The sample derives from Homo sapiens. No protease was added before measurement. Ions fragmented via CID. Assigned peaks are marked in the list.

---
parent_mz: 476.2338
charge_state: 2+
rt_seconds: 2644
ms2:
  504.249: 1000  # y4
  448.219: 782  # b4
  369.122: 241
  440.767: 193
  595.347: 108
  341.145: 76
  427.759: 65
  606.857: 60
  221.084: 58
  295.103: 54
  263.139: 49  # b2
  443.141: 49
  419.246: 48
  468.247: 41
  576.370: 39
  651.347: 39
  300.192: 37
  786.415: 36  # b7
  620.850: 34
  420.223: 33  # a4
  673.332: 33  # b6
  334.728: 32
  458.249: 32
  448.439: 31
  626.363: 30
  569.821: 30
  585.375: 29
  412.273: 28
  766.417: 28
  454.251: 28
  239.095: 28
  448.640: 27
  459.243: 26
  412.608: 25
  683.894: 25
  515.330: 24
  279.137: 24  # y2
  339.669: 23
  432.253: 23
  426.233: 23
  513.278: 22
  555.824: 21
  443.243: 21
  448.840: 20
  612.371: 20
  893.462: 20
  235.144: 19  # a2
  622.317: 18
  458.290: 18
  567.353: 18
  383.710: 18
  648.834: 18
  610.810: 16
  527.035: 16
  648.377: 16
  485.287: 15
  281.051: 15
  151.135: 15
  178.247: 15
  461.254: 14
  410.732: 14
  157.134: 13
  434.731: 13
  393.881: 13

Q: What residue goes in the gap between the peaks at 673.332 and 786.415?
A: The two peaks differ by 113.083; this matches leucine or isoleucine (L/I), residue mass 113.084.

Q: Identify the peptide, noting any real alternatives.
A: {"VYGQPQLM[Oxidation]": "almost certain"}